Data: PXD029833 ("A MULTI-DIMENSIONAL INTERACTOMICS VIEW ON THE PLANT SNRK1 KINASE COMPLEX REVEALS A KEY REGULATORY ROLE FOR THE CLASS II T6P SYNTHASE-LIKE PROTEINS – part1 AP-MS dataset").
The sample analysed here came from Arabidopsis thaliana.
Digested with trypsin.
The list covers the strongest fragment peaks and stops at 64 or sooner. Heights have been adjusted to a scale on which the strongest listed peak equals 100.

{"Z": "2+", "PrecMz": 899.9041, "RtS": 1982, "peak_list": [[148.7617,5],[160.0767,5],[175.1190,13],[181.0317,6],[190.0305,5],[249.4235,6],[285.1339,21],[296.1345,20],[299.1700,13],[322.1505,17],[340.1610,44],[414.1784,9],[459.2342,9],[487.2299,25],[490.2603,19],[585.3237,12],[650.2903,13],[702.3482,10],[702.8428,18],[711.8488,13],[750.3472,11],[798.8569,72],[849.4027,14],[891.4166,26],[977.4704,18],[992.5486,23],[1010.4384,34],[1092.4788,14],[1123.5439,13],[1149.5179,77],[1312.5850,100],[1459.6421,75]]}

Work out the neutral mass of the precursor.
The expression (m/z − 1.00728) × 2 evaluates to 1797.794 Da.

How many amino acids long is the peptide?
Its length is 15 residues.

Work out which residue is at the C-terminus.
R, arginine.

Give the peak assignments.
1312.5850 -> y11+, 1149.5179 -> y10+, 1459.6421 -> y12+, 798.8569 -> y13++, 340.1610 -> b3+, 487.2299 -> b4+, 285.1339 -> int(HF), 490.2603 -> y4+, 977.4704 -> y8+, 322.1505 -> b3-H2O+, 849.4027 -> y7+, 175.1190 -> y1+, 650.2903 -> b5+, 750.3472 -> y6+, 459.2342 -> a4+

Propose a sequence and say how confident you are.
TTHFYGDQVMESVER
Reliability: secure
Lower-ranked matches: none in contention

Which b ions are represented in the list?
b3, b4 and b5.

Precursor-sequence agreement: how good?
That is an error of -3.1 ppm, since the calculated m/z is 899.9069.